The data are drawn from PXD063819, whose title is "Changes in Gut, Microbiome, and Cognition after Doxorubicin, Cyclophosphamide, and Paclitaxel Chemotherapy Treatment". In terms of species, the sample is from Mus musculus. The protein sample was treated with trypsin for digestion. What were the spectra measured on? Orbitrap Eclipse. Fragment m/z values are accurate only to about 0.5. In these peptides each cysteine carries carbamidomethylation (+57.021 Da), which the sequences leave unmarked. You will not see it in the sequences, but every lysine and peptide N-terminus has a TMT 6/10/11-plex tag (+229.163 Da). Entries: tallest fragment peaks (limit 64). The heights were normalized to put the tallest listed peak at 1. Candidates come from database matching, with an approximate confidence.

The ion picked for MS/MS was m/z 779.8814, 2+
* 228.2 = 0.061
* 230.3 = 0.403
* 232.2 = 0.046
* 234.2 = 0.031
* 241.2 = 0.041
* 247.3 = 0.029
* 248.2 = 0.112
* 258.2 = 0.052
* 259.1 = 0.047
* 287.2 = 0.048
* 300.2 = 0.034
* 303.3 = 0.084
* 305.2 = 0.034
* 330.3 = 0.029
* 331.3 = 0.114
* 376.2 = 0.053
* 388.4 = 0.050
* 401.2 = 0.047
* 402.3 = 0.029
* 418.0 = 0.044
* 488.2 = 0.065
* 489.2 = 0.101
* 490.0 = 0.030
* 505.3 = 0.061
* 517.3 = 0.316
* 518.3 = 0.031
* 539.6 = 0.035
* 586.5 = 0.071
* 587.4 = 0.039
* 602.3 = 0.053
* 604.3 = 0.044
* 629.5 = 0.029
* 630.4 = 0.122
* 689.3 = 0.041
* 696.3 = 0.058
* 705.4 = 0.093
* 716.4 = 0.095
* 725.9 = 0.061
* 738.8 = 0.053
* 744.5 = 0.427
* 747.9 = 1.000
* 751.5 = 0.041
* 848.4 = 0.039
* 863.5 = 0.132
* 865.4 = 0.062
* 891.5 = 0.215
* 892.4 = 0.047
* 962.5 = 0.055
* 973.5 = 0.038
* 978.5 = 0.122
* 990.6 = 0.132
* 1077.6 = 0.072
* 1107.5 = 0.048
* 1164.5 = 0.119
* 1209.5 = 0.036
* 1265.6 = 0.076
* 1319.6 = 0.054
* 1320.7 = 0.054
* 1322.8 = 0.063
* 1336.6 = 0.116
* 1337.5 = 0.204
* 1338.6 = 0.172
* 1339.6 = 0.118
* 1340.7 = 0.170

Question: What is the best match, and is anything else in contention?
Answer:
  TGELNFVSCM[+15.9949]R (prob. 0.99)

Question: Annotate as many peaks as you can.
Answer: 303.3 -> a1, 305.2 -> y2-NH3, 331.3 -> b1, 388.4 -> b2, 489.2 -> a3, 517.3 -> b3, 518.3 -> b3 M+1, 586.5 -> y9++, 630.4 -> b4, 716.4 -> a5, 744.5 -> b5, 863.5 -> a6, 891.5 -> b6, 892.4 -> b6 M+1, 962.5 -> a7, 973.5 -> b7-NH3, 990.6 -> b7, 1077.6 -> b8

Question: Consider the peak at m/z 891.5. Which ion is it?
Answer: The peak at m/z 891.5 belongs to b6, i.e. the first 6 residues (TGELNF), charge 1+.

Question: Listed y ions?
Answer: y9.

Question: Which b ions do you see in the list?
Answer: b1, b2, b3, b4, b5, b6, b7 and b8.